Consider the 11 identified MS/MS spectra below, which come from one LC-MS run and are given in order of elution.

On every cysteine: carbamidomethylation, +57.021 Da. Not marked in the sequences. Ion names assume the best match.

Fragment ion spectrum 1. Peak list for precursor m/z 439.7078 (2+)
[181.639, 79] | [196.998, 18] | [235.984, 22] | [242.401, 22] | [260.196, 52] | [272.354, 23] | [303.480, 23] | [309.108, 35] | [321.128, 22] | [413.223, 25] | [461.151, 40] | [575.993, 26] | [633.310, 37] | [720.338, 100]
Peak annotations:
- y2, 260.196
- y5, 633.310
- y6, 720.338
- internal SDEE, 461.151
Candidates:
1) GTSDEELK [probable, 90%]

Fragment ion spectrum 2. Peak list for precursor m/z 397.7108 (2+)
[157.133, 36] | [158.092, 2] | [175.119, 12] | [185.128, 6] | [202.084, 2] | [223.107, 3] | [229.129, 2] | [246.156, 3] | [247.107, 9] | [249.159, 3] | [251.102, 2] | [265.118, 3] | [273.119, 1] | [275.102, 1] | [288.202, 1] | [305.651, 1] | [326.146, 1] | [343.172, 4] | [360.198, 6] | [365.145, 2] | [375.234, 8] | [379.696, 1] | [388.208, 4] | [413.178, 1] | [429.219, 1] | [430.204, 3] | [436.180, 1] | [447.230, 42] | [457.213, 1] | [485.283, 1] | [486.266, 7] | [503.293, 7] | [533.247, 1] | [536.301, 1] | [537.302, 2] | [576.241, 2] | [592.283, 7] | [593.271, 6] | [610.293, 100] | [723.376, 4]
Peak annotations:
- y1, 175.119
- y2, 246.156
- y3, 360.198
- y4, 447.230
- y5, 610.293
- y5^2, 305.651
- y6, 723.376
- b2, 185.128
- y1-NH3, 158.092
- y2-NH3, 229.129
- y3-NH3, 343.172
- y4-H2O, 429.219
- y4-NH3, 430.204
- y5-H2O, 592.283
- y5-NH3, 593.271
- a2, 157.133
- internal SN, 202.084
- internal YS-CO, 223.107
- internal YS, 251.102
- internal SNA, 273.119
- internal YSN, 365.145
- internal YSNA, 436.180
Candidates:
1) ALYSNAR [confident, 99%]

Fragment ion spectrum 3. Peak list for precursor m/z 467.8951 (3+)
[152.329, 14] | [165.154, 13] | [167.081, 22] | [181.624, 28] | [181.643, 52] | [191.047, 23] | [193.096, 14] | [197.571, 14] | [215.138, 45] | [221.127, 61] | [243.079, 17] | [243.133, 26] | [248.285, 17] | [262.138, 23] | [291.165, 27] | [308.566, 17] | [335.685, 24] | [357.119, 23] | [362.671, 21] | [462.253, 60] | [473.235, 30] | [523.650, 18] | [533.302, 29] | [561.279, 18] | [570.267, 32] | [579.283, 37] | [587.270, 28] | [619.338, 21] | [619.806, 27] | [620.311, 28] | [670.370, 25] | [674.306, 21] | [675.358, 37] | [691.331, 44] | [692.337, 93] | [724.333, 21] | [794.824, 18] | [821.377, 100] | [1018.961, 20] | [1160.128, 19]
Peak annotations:
- y2, 262.138
- y4, 473.235
- y5, 587.270
- y6, 724.333
- y6^2, 362.671
- y12^2, 619.806
- a2, 193.096
- y12^2 M+1, 620.311
Candidates:
1) YGGTSVLHNPNDK [probable, 90%]

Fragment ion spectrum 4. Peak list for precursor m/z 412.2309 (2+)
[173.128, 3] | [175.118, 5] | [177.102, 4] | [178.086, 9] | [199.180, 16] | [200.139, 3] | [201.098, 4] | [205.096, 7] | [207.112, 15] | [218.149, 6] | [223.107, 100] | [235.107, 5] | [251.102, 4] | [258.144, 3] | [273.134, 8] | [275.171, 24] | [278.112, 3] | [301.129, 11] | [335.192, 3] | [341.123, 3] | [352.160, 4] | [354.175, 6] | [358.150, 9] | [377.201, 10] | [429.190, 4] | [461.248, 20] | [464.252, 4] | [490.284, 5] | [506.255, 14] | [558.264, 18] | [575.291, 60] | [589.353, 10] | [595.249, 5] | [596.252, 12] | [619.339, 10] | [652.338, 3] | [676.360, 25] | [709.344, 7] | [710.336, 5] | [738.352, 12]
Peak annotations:
- y3, 377.201
- y4, 490.284
- y5, 589.353
- b2, 235.107
- y2-H2O, 258.144
- a2, 207.112
Candidates:
1) AYVITEK [probable, 90%]
Further peaks fit a co-eluting peptide: FGLGNSTK [z=2] - b2 205.096, y3 335.192, y5 506.255, y6 619.339, y7 676.360

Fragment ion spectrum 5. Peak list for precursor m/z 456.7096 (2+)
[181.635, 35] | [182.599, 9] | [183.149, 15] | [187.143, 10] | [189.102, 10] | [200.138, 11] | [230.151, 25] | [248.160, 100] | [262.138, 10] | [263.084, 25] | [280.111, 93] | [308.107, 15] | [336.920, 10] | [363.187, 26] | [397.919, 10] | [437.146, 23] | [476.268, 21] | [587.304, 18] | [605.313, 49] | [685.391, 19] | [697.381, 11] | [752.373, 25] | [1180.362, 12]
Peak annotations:
- y2, 248.160
- y3, 363.187
- y4, 476.268
- y5, 605.313
- y6, 752.373
- b2, 308.107
- b3, 437.146
- y2-H2O, 230.151
- y5-H2O, 587.304
- a2, 280.111
Candidates:
1) CFEIDTK [confident, 99%]

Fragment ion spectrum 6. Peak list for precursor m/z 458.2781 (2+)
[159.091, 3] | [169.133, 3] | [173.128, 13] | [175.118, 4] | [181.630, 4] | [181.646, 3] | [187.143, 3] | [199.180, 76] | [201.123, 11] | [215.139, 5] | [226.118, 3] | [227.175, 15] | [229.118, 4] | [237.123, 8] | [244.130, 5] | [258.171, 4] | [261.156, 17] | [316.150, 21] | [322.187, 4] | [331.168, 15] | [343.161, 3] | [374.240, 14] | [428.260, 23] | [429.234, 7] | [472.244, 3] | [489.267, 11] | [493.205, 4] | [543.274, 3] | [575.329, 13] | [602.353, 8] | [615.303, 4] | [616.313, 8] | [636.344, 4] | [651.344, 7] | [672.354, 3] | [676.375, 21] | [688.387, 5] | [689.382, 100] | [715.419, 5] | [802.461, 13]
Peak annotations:
- y2, 261.156
- y3, 374.240
- y4, 489.267
- y5, 602.353
- y6, 689.382
- y7, 802.461
- b2, 227.175
- y2-NH3, 244.130
- y4-NH3, 472.244
- y6-NH3, 672.354
- a2, 199.180
- internal IS-CO, 173.128
- internal IS, 201.123
- internal LD, 229.118
- internal SLD, 316.150
- internal DLN, 343.161
- internal ISLD, 429.234
Candidates:
1) LISLDLNK [confident, 99%]

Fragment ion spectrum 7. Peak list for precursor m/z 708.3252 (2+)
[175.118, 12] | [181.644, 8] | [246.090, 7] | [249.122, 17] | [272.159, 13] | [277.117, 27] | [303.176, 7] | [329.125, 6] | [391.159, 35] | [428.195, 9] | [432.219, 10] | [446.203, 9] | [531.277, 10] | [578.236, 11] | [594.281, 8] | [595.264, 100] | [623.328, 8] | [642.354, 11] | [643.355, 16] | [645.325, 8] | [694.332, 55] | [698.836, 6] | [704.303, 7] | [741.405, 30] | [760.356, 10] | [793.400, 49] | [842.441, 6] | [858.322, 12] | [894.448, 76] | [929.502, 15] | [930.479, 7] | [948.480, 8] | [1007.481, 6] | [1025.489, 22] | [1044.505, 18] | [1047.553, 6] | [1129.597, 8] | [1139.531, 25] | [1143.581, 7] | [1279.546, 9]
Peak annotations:
- y1, 175.118
- y4, 595.264
- y5, 694.332
- y6, 793.400
- y7, 894.448
- y8, 1025.489
- y9, 1139.531
- b2, 277.117
- b3, 391.159
- y4-NH3, 578.236
- y8-H2O, 1007.481
- b6-H2O, 704.303
- a2, 249.122
- internal NM, 246.090
- internal NMTV, 446.203
Candidates:
1) FENMTVVPYCR [confident, 99%]

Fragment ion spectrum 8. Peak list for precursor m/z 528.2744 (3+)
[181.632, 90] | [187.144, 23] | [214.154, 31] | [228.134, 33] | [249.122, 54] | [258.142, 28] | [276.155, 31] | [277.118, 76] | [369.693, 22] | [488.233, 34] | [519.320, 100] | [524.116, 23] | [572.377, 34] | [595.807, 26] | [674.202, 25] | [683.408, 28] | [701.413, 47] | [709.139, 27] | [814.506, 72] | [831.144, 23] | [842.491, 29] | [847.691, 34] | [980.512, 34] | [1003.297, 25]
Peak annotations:
- y2, 276.155
- y4, 488.233
- y6^2, 369.693
- y8, 980.512
- b2, 277.118
- y2-H2O, 258.142
- y10-NH3^2, 595.807
- a2, 249.122
Candidates:
1) FEVQVEIHLPDEK [probable, 90%]

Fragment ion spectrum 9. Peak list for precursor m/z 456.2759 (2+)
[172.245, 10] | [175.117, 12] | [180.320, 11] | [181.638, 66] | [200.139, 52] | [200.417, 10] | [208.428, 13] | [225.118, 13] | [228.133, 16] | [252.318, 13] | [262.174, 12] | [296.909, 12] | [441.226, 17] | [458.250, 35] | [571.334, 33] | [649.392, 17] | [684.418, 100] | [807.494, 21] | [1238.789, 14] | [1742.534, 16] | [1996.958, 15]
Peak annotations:
- y1, 175.117
- y3, 458.250
- y4, 571.334
- y5, 684.418
- b2, 228.133
- y3-NH3, 441.226
- a2, 200.139
Candidates:
1) NILLPWR [confident, 98%]

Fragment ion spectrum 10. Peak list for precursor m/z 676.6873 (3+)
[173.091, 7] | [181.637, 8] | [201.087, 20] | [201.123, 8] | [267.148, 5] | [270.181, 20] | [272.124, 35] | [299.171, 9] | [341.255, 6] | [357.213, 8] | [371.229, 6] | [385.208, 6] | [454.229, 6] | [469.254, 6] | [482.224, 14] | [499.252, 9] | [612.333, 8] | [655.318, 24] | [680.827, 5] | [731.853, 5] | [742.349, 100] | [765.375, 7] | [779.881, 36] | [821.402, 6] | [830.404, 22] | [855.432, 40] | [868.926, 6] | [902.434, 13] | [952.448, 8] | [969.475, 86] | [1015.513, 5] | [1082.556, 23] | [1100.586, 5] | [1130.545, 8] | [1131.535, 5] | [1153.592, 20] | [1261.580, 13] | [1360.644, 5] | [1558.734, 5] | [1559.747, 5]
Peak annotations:
- y7, 765.375
- y8, 902.434
- y9, 1015.513
- y10, 1130.545
- y11, 1261.580
- y12, 1360.644
- y12^2, 680.827
- y14, 1558.734
- y14^2, 779.881
- y15^2, 830.404
- b3, 270.181
- y9-H2O^2, 499.252
- y15-H2O^2, 821.402
- internal GLVT, 371.229
- y14 M+1, 1559.747
Candidates:
1) VGLVTPTVMDIHTSEMGIK [confident, 99%]

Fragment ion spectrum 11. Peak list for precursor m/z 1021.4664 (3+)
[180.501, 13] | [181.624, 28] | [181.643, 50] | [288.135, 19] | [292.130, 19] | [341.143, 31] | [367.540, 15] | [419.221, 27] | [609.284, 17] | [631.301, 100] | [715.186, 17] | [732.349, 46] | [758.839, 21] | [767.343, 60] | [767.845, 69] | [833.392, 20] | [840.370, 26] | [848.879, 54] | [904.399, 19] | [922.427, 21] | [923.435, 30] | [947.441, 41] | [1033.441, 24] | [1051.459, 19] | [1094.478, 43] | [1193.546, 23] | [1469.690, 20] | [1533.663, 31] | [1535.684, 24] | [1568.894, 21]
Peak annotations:
- y5, 419.221
- y7, 631.301
- y8, 732.349
- y9, 833.392
- y10, 947.441
- y11, 1094.478
- y12, 1193.546
- y15, 1533.663
- y15^2, 767.343
- y16^2, 848.879
- b2, 288.135
- b7, 922.427
- b8, 1051.459
- y15-CH4SO, 1469.690
- y15-NH3^2, 758.839
- y16-NH3^2, 840.370
- internal YQ, 292.130
- internal PNE, 341.143
- y15^2 M+1, 767.845
Candidates:
1) TWTEYQLETTIYPNEVM[Oxidation]NTTPDGSGAK [probable, 90%]

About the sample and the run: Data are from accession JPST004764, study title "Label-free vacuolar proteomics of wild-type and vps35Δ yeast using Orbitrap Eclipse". The sample derives from Saccharomyces cerevisiae. Sample details: strain: BY4741; material: isolated vacuoles; genotype: vps35 deletion; time: stationary phase. Proteins were cut into peptides with trypsin. The fragmentation method was HCD, and the measurements were made on Orbitrap Eclipse.